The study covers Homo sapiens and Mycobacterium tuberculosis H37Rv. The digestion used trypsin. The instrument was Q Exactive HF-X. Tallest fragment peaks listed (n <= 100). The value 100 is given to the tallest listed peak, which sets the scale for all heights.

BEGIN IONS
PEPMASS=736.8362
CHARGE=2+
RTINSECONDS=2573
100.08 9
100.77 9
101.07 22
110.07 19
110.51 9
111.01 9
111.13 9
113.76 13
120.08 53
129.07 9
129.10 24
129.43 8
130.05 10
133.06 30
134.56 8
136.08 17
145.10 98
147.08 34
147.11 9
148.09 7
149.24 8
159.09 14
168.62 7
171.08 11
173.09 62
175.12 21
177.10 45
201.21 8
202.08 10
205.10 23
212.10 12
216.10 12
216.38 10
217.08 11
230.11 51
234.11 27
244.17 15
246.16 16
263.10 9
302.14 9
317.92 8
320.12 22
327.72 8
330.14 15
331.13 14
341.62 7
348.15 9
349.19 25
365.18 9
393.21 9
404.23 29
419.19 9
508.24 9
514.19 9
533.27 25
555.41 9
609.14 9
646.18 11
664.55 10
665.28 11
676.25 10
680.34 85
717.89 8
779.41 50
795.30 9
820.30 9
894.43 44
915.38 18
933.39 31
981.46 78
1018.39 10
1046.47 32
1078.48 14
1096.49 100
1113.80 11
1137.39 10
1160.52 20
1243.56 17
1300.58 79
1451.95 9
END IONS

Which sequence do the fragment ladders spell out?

Taking the precursor at m/z 736.8362 with its charge of 2+, we get a neutral mass of 1471.658 Da.

Starting from water plus a proton (19.018), the y series reads from the C-terminus:
y1 175.12: +156.10 = R
y2 246.16: +71.04 = A
y4 404.23: +158.07 = tentatively A + S, or G + T, order unknown
y5 533.27: +129.04 = E
y6 680.34: +147.07 = F
y7 779.41: +99.07 = V
y8 894.43: +115.02 = D
y9 981.46: +87.03 = S
y10 1096.49: +115.03 = D
y11 1243.56: +147.07 = F
y12 1300.58: +57.02 = G
Remainder from the last y ion to MH+: 172.09 = tentatively A + T, order unknown

b fragments, read from the N-terminus, starting with one proton (1.007):
b2 173.09: +172.08 = tentatively A + T, order unknown
b3 230.11: +57.02 = G

From these steps alone: [172.08 Da]GFDSDVFE[158.07 Da]AR.

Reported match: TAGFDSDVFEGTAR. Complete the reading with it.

Gap 172.08 -> TA (172.085)
Gap 158.07 -> GT (158.069)
Whole peptide: calculated 1471.658 Da, measured 1471.658.

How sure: 0.99
Interpreted peaks:
- 101.07: int(AG-CO)
- 120.08: imm. F
- 129.07: int(AG)
- 145.10: a2+
- 173.09: b2+
- 175.12: y1+
- 177.10: int(GF-CO)
- 205.10: int(GF)
- 212.10: b3-H2O+
- 230.11: b3+
- 246.16: y2+
- 263.10: int(FD)
- 302.14: int(SDV)
- 320.12: int(GFD)
- 404.23: y4+
- 533.27: y5+
- 676.25: b7-H2O+
- 680.34: y6+
- 779.41: y7+
- 894.43: y8+
- 981.46: y9+
- 1078.48: y10-H2O+
- 1096.49: y10+
- 1243.56: y11+
- 1300.58: y12+